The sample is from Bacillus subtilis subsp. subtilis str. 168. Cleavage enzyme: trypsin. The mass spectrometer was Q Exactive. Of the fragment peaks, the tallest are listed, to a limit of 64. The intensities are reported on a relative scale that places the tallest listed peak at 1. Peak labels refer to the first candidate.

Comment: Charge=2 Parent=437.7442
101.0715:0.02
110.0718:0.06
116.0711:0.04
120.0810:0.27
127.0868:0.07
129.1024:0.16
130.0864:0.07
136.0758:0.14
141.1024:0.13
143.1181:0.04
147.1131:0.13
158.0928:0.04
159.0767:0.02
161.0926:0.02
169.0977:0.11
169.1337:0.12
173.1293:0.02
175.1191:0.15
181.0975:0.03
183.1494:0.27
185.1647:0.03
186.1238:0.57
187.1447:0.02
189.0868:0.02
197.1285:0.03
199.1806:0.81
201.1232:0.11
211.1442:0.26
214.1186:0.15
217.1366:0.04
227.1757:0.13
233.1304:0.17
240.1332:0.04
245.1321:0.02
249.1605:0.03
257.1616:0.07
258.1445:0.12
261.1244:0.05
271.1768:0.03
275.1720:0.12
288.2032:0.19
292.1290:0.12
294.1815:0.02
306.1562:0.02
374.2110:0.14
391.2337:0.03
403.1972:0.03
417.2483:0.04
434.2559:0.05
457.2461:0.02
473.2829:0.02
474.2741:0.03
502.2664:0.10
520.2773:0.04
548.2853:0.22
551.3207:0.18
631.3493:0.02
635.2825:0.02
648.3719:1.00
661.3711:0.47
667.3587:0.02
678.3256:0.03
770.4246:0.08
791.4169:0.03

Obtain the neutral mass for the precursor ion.
It comes to 873.474 Da, via (m/z − 1.00728) × 2.

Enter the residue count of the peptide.
7 residues in total.

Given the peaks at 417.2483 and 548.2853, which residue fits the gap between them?
The residue matching the gap of 131.0370 is methionine (M), residue mass 131.0405.

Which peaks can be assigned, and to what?
y1 (175.1191), y2 (288.2032), y3 (417.2483), y4 (548.2853), y5 (661.3711), b2 (214.1186), y1-NH3 (158.0928), y2-NH3 (271.1768), a2 (186.1238)

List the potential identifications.
* NVIMEIR - firm

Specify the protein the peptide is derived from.
Peptide chain release factor 1 (prfA, P45872), residues 109 to 115.

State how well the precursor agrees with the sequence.
With a calculated m/z of 437.7444, the error comes to -0.4 ppm.